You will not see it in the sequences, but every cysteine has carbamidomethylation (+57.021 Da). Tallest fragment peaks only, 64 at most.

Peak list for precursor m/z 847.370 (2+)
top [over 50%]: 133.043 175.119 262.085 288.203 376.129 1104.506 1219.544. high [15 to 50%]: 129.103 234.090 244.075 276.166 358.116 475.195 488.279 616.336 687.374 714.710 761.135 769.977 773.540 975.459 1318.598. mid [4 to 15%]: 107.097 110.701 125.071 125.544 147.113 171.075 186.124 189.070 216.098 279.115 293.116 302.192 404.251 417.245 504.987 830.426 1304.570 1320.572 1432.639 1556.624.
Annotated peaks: 175.119: y1+ | 288.203: y2+ | 417.245: y3+ | 488.279: y4+ | 616.336: y5+ | 687.374: y6+ | 975.459: y8+ | 1104.506: y9+ | 1219.544: y10+ | 1318.598: y11+ | 1432.639: y12+ | 262.085: b2+ | 376.129: b3+ | 475.195: b4+ | 244.075: b2-H2O+ | 358.116: b3-H2O+ | 133.043: a1+ | 234.090: a2+ | 216.098: int(TN)
Sequences that fit: {"CTNVDECQAQAELR": "firm, 99%"}
Modified residues: only the fixed ones; Intensity explained: 69%; Taxon: Phaeodactylum tricornutum; Precursor neutral mass: 1692.725 Da; Residues whose order the peaks leave open: C1-T2, C7-Q8

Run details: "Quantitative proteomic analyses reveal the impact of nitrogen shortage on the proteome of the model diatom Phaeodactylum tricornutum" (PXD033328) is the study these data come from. The biological material was derived from Phaeodactylum tricornutum. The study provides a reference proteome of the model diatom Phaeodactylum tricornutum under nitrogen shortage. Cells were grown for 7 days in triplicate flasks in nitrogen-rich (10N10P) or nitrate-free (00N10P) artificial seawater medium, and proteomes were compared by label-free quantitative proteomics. Protease used: trypsin. Acquisition: HCD on Q Exactive HF.